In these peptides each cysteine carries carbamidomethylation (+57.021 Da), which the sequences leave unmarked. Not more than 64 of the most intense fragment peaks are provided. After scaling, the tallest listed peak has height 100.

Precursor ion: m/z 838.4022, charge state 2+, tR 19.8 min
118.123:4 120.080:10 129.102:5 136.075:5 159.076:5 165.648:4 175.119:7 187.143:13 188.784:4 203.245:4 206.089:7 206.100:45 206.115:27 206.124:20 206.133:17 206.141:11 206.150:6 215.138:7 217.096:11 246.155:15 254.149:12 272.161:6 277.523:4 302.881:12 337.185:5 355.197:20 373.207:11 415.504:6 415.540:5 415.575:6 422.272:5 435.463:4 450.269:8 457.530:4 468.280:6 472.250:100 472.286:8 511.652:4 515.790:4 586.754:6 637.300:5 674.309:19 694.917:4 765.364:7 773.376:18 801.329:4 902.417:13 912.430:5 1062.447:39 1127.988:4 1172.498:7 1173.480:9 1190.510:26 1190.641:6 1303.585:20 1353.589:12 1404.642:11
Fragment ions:
* 175.119 = y1
* 246.155 = y2
* 472.250 = y4
* 674.309 = y6
* 773.376 = y7
* 902.417 = y8
* 1062.447 = y9
* 1190.510 = y10
* 1303.585 = y11
* 1404.642 = y12
* 159.076 = b2
* 272.161 = b3
* 373.207 = b4
* 1172.498 = y10-H2O
* 1173.480 = y10-NH3
* 586.754 = y10-H2O^2+
* 254.149 = b3-H2O
* 355.197 = b4-H2O
* 468.280 = b5-H2O
* 187.143 = internal TL-CO
* 215.138 = internal TL
Best hit: GTLTLQCEVSDPEAR [99%]
Modified residues: only the fixed ones
Share of listed intensity explained: 55%
Bonds covered: 11 of 14
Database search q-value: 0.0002
Species: Mus musculus
Observed mass: 1674.790 Da
Order not shown by the fragments: G1-T2, S10-D11, P12-E13

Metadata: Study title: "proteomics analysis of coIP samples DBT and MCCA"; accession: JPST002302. Sample species: Mus musculus. Sample details: genotype: wild type; treatment: anti-MCCA antibody pull-down. The proteins underwent trypsin digestion. The measurements used Q Exactive as the mass spectrometer and HCD for fragmentation.